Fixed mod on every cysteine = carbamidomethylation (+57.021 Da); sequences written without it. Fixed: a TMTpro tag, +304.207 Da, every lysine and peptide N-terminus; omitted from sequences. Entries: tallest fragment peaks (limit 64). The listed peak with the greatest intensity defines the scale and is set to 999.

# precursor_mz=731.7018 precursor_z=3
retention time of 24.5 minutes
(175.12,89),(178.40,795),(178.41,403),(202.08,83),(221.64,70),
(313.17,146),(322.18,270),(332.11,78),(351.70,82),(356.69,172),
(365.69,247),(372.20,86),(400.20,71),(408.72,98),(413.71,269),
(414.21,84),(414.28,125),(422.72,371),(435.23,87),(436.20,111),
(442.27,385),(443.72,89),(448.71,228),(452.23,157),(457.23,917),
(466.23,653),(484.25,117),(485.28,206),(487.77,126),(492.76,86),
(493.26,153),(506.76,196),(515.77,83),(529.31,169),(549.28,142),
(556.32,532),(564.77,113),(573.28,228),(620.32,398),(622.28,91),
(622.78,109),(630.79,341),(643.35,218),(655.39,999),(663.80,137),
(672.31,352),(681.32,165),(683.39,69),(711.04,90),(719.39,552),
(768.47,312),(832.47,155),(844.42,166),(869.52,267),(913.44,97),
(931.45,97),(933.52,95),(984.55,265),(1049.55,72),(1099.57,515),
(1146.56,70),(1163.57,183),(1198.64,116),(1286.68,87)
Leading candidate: HSNSNSVDDTIVALNM(ox)R, 99%
PTMs: oxidation on M16
Cleavages seen: 15 of 16
Source protein: Nuclear pore complex protein Nup98-Nup96 (NUP98, P52948)
Precursor neutral mass: 2192.084 Da
Order taken from the database: N15-M16
Marked peaks:
(175.12,89) <y1>,(178.40,795) <n/a>,(178.41,403) <n/a>,(202.08,83) <internal SN>,(221.64,70) <b1++>,
(313.17,146) <b3-H2O++>,(322.18,270) <b3++>,(332.11,78) <internal DDT>,(351.70,82) <n/a>,(356.69,172) <b4-H2O++>,
(365.69,247) <b4++>,(372.20,86) <y3-CH4SO>,(400.20,71) <n/a>,(408.72,98) <n/a>,(413.71,269) <b5-H2O++>,
(414.21,84) <b5-NH3++>,(414.28,125) <a1>,(422.72,371) <b5++>,(435.23,87) <n/a>,(436.20,111) <y3>,
(442.27,385) <b1>,(443.72,89) <n/a>,(448.71,228) <n/a>,(452.23,157) <n/a>,(457.23,917) <b6-H2O++>,
(466.23,653) <b6++>,(484.25,117) <n/a>,(485.28,206) <y4-CH4SO>,(487.77,126) <n/a>,(492.76,86) <n/a>,
(493.26,153) <n/a>,(506.76,196) <b7-H2O++>,(515.77,83) <b7++>,(529.31,169) <b2>,(549.28,142) <y4>,
(556.32,532) <y5-CH4SO>,(564.77,113) <b8-NH3++>,(573.28,228) <b8++>,(620.32,398) <y5>,(622.28,91) <b9-NH3++>,
(622.78,109) <b9-NH3++ M+1>,(630.79,341) <b9++>,(643.35,218) <b3>,(655.39,999) <y6-CH4SO>,(663.80,137) <n/a>,
(672.31,352) <b10-H2O++>,(681.32,165) <b10++>,(683.39,69) <n/a>,(711.04,90) <n/a>,(719.39,552) <y6>,
(768.47,312) <y7-CH4SO>,(832.47,155) <y7>,(844.42,166) <b5>,(869.52,267) <y8-CH4SO>,(913.44,97) <b6-H2O>,
(931.45,97) <b6>,(933.52,95) <y8>,(984.55,265) <y9-CH4SO>,(1049.55,72) <n/a>,(1099.57,515) <y10-CH4SO>,
(1146.56,70) <y10-NH3>,(1163.57,183) <y10>,(1198.64,116) <y11-CH4SO>,(1286.68,87) <n/a>

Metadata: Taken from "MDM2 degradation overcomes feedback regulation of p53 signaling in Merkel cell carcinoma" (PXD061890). The sample was sourced from Homo sapiens. The peptides result from digestion with trypsin. Spectra were recorded on Orbitrap Fusion Lumos using HCD fragmentation.